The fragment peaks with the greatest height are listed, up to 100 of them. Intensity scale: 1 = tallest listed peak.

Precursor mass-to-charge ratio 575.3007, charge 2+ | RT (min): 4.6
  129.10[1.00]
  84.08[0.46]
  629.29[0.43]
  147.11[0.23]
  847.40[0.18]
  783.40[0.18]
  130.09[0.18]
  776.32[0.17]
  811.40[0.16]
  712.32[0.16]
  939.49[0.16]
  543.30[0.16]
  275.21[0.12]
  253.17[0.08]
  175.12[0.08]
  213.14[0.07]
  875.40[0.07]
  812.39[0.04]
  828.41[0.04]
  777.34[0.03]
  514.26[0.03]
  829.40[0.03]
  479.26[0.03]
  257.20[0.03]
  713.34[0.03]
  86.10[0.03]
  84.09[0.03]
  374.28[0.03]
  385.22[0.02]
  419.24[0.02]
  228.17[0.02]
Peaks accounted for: 129.10 y1-H2O, 84.08 imm(K-NH3), 629.29 b5, 147.11 y1, 847.40 a7, 130.09 y1-NH3, 776.32 b6, 811.40 b7-CH4SO, 712.32 b6-CH4SO, 939.49 b8-CH4SO, 543.30 precursor-CH4SO 2+, 275.21 y2, 253.17 b2-NH3, 875.40 b7, 514.26 b4, 257.20 y2-H2O, 86.10 imm(L/I), 374.28 y3, 385.22 b3
Proposed sequence: LRDEDM(+15.99)VKK
Confidence: 0.99
Modifications: oxidation on M6; Chemical formula: C47H84N14O17S; Calculated mass: 1148.5860 Da; Mass error: +0.8 ppm; Intensity explained: 86%; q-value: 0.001

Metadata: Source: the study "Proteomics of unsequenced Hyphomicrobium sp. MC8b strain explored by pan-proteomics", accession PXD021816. Species of origin: Hyphomicrobium sp. MC8b. Sample details: strain: MC8b; material: cells; medium: mineral minimal medium; time: exponential phase; genome: PRJEB40967. Digestion protease: trypsin. Instrument used: Q Exactive HF.